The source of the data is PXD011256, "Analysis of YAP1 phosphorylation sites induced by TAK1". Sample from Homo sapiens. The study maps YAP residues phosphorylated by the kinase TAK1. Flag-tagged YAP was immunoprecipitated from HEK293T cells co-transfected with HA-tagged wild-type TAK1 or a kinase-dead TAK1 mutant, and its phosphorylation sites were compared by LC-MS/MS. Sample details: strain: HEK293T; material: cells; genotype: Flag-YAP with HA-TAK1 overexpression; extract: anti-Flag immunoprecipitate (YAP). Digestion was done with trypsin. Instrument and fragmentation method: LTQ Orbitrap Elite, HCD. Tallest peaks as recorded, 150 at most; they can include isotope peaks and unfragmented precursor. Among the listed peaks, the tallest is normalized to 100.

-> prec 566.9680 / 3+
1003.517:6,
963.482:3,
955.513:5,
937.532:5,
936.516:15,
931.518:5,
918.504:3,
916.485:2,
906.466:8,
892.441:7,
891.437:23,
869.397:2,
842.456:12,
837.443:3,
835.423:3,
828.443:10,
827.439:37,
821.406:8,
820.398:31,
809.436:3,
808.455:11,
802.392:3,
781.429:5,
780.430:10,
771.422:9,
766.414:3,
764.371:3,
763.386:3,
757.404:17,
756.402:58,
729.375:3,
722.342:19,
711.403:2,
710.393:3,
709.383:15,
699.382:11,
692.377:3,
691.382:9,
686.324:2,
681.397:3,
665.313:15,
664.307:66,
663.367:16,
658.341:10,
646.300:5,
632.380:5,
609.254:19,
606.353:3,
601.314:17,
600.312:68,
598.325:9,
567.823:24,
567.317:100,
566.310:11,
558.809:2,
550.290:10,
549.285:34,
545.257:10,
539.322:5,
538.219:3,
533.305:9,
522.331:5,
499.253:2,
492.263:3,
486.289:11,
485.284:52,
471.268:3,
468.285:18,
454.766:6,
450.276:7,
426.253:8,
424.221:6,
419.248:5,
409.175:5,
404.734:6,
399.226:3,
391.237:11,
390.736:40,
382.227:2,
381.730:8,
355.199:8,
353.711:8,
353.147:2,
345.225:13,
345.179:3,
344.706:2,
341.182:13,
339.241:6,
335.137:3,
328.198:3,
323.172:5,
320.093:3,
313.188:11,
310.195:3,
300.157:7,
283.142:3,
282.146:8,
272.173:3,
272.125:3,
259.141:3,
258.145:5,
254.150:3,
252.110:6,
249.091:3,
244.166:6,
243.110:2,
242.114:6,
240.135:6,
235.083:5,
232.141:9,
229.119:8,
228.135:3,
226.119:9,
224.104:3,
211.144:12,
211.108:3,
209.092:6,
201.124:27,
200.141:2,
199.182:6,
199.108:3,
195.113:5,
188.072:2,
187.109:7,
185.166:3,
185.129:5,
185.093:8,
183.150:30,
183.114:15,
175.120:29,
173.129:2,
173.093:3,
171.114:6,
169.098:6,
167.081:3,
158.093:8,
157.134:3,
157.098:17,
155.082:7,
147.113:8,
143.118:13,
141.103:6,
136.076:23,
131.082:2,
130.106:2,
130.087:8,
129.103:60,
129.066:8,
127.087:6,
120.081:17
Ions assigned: y1-NH3 at 158.093 | y1 at 175.120 | a2 at 183.150 | b2 at 211.144 | PSG-H2O internal at 224.104 | GVA internal at 228.135 | y2 at 232.141 | PSG internal at 242.114 | GVD internal at 272.125 | DGM[Oxidation] internal at 320.093 | y3-NH3 at 328.198 | b3 at 339.241 | PSGV internal at 341.182 | y3 at 345.225 | b7++ at 355.199 | b8++ at 404.734 | b4-H2O at 450.276 | b4 at 468.285 | y5-CH4SO at 485.284 | y5-CH4SO isotope at 486.289 | y4 at 492.263 | y5 at 549.285 | y5 isotope at 550.290 | y6-CH4SO at 600.312 | y6-CH4SO isotope at 601.314 | y6-H2O at 646.300 | y6 at 664.307 | y6 isotope at 665.313 | a7 at 681.397 | b7-H2O at 691.382 | y7-CH4SO at 699.382 | b7 at 709.383 | b7 isotope at 710.393 | y8-CH4SO at 756.402 | y8-CH4SO isotope at 757.404 | y7 at 763.386 | y8-H2O at 802.392 | b8 at 808.455 | y8 at 820.398 | y8 isotope at 821.406 | y9-CH4SO at 827.439 | y9-CH4SO isotope at 828.443 | y9 at 891.437 | y9 isotope at 892.441 | b10-H2O at 918.504 | b10 at 936.516
Match: PLKEPSGVAGVDGM[Oxidation]LGR
How sure: almost certain, 99%
Modified residues: oxidation on M14; Formula: C72H123N21O24S; Calculated monoisotopic mass: 1697.8771 Da; Precursor error: +3.0 ppm; Protein match: ATP-dependent RNA helicase DDX54 (DDX54, Q8TDD1); Neutral mass: 1697.882 Da; Stretches of unproven order: P1-L2, P5-G7